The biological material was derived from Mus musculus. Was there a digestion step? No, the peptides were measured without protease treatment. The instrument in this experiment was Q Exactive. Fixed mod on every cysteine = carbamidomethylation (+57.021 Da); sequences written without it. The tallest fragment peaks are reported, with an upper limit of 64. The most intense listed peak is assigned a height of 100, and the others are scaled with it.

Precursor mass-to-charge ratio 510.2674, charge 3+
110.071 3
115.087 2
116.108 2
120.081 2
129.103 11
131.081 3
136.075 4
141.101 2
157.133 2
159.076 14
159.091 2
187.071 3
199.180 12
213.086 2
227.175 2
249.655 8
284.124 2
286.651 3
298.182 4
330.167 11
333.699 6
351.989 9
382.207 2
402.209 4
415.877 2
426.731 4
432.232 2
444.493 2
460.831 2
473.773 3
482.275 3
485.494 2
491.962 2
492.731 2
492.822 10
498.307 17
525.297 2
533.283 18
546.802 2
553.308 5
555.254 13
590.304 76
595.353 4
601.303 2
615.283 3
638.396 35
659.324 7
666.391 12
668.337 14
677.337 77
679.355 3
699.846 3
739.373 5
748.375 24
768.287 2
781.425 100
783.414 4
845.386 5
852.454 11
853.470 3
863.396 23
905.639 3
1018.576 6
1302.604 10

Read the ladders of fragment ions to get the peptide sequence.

The precursor ion (m/z 510.2674, charge 3+) has a neutral mass of 1527.780 Da.

y fragments, read from the C-terminus, starting with one water and one proton (19.018):
y(n) 432.232: +413.214 = a stretch that the mass alone does not identify
y(n) 533.283: +101.051 = T
y(n) 590.304: +57.021 = G
y(n) 677.337: +87.033 = S
y(n) 748.375: +71.038 = A
y(n) 863.396: +115.021 = D
y(n) 1302.604: +439.208 = a stretch that the mass alone does not identify
End of the y ladder to MH+: 226.18 = tentatively L/I + L/I

Reading from the N-terminal end, the b series starts at a proton (1.007):
b2 227.175: +226.168 = tentatively L/I + L/I
b4 498.307: +271.132 = a gap consistent with D + R
b5 595.353: +97.046 = P
b6 666.391: +71.038 = A
b7 781.425: +115.034 = D
b8 852.454: +71.029 = A

Combined: <226.168><271.132>PADASGT<413.214>. These steps give only the mass of each gap.

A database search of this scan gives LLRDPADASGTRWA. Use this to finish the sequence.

The gap of 226.168 is LL, calculated 226.168.
The gap of 271.132 is RD, calculated 271.128.
The gap of 413.214 is RWA, calculated 413.218.
Whole peptide: calculated 1527.779 Da, measured 1527.780.

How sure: 0.99
Annotation: internal-AS-CO (131.081) | internal-AS (159.076) | immonium W (159.091) | internal-AD (187.071) | a2 (199.180) | internal-DP (213.086) | b2 (227.175) | b4++ (249.655) | internal-DPA (284.124) | y5-H2O++ (286.651) | b5++ (298.182) | y6-H2O++ (330.167) | b6++ (333.699) | b7-H2O++ (382.207) | internal-SGTR (402.209) | b8++ (426.731) | y3 (432.232) | b4 (498.307) | y4 (533.283) | y5 (590.304) | b5 (595.353) | a6 (638.396) | y6-H2O (659.324) | b6 (666.391) | y6 (677.337) | y13-NH3++ (699.846) | y7 (748.375) | b7 (781.425) | y8-H2O (845.386) | b8 (852.454) | y8 (863.396) | y12 (1302.604)